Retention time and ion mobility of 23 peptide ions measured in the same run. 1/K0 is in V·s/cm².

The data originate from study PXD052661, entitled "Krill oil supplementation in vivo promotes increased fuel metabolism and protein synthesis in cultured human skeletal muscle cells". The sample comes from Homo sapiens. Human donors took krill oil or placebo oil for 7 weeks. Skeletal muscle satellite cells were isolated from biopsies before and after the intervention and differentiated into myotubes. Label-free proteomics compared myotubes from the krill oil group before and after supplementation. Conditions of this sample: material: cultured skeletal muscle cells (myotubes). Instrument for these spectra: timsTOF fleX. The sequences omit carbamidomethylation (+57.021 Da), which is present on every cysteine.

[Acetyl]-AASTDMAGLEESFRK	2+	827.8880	32.0	1.019
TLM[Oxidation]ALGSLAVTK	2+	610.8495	28.7	0.896
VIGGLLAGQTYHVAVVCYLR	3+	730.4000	41.5	0.918
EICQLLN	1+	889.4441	27.4	1.249
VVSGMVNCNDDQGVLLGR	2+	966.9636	28.3	1.037
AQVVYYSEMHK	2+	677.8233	14.0	0.901
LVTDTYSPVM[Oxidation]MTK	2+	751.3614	25.0	0.921
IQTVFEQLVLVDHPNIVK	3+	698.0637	44.4	0.865
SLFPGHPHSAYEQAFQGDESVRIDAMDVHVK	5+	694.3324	31.2	0.876
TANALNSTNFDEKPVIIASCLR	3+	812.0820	33.5	0.962
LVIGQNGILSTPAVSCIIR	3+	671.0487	46.7	0.898
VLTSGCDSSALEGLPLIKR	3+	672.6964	33.5	0.859
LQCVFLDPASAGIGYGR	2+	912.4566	39.3	1.011
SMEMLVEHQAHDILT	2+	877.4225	32.0	1.036
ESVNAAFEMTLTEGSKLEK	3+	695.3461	34.5	0.889
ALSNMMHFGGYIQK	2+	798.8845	28.5	0.990
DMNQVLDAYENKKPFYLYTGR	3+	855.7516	38.1	0.915
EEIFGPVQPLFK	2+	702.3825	42.9	0.886
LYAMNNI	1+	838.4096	28.6	1.219
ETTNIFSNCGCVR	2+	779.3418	21.5	0.950
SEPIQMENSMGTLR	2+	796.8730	25.5	0.926
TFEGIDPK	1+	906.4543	16.6	1.261
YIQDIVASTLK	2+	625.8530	33.1	0.867